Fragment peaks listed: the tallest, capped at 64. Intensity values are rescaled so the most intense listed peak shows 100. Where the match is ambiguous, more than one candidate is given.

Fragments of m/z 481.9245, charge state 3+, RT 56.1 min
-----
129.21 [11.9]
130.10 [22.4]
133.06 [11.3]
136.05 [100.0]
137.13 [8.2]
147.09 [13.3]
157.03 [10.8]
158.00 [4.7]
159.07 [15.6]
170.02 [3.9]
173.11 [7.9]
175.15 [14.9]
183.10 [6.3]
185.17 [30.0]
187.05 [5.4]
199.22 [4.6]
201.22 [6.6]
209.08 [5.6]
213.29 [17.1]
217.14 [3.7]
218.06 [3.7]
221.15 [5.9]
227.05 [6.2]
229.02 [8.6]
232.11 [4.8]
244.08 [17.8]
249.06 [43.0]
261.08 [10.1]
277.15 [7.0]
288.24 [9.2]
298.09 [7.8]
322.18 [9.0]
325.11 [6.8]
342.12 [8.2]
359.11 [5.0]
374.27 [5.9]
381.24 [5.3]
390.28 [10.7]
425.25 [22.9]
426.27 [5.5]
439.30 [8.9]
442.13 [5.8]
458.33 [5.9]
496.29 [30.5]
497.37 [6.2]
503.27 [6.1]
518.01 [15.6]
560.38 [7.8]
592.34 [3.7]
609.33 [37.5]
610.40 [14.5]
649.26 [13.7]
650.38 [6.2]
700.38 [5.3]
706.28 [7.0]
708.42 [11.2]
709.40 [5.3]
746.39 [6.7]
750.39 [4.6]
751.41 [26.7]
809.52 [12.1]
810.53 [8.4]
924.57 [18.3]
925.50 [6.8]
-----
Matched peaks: 175.15 [y1+], 288.24 [y2+], 425.25 [y3+], 213.29 [y3++], 496.29 [y4+], 609.33 [y5+], 708.42 [y6+], 809.52 [y7+], 924.57 [y8+], 277.15 [b2+], 157.03 [y1-H2O+], 592.34 [y5-NH3+], 518.01 [y9-H2O++], 374.27 [b3-H2O+], 503.27 [b4-NH3+], 249.06 [a2+ or y4++], 136.05 [imm Y], 426.27 [y3+ M+1], 497.37 [y4+ M+1], 610.40 [y5+ M+1], 709.40 [y6+ M+1], 925.50 [y8+ M+1]
Proposed sequence: YLDQDTVIAHLR
Match confidence: 0.99
Modifications: none
Formula: C64H102N18O20
Calculated monoisotopic mass: 1442.7518 Da
Share of listed intensity explained: 52%
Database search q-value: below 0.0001
Taxon: Mycolicibacterium smegmatis
Residues the ladder does not order: Y1-L2, D3-Q4

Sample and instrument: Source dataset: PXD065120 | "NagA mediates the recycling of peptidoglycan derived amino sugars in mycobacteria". Organism(s): Mycolicibacterium smegmatis. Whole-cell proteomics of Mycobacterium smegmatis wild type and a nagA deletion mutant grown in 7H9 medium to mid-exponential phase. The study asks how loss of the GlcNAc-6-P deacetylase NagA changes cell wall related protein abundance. The sample: material: whole cells; medium: Middlebrook 7H9; time: mid-exponential phase (OD600 0.8); genotype: nagA deletion mutant. Digestion was done with trypsin. MS used: Orbitrap Fusion. Fragments were measured at unit resolution, so match them within 0.5 m/z.